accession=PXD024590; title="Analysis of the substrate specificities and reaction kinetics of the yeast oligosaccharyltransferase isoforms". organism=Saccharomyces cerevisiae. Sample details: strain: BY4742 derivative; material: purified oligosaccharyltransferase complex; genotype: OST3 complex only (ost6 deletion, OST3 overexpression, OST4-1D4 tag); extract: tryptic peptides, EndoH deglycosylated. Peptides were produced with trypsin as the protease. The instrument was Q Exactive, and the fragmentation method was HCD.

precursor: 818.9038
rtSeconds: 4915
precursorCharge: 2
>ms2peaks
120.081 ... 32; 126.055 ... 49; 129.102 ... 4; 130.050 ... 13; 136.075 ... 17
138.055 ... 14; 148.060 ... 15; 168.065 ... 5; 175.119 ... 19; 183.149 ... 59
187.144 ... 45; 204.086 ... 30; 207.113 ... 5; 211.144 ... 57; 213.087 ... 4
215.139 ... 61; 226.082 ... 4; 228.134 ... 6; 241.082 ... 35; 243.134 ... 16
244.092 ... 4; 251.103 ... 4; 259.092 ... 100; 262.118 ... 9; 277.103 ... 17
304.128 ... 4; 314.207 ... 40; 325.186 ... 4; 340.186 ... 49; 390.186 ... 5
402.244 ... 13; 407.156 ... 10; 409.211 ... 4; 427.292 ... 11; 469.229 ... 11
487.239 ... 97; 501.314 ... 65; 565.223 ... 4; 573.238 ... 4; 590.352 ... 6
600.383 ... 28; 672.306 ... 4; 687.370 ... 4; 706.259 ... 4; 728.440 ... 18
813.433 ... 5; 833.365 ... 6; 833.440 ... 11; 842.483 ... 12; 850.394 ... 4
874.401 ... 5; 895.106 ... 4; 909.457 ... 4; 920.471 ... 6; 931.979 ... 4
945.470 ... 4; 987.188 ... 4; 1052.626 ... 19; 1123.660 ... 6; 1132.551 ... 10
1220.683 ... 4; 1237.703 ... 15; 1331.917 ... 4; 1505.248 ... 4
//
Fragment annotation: y1 at 148.060, y2 at 277.103, y3 at 390.186, y4 at 487.239, b2 at 215.139, b3 at 314.207, b4 at 427.292, b5 at 590.352, b7 at 833.440, b8 at 920.471, y1-H2O at 130.050, y2-H2O at 259.092, y4-H2O at 469.229, b6-H2O at 687.370, b10-H2O at 1132.551, a2 at 187.144, int(PL-CO) at 183.149, int(PL) at 211.144, int(LE) at 243.134, int(DQ) at 244.092, int(EPL) at 340.186, int(YDQ) at 407.156, Imm-Y at 136.075
Proposed peptides: {"TLVLYDQSTEPLEE": "99%"}
Monoisotopic mass: 1635.7879 Da; Mass error: +3.1 ppm; Intensity explained: 58%; Bond coverage: 10 of 13; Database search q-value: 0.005; Protein match: Dolichyl-diphosphooligosaccharide--protein glycosyltransferase subunit WBP1 (WBP1, P33767); Position in protein: 26-39; Species: Saccharomyces cerevisiae; Neutral mass: 1635.793 Da; Termini: one end was not made by the enzyme; Residues the ladder does not order: T1-L2, D6-Q7, T9-E10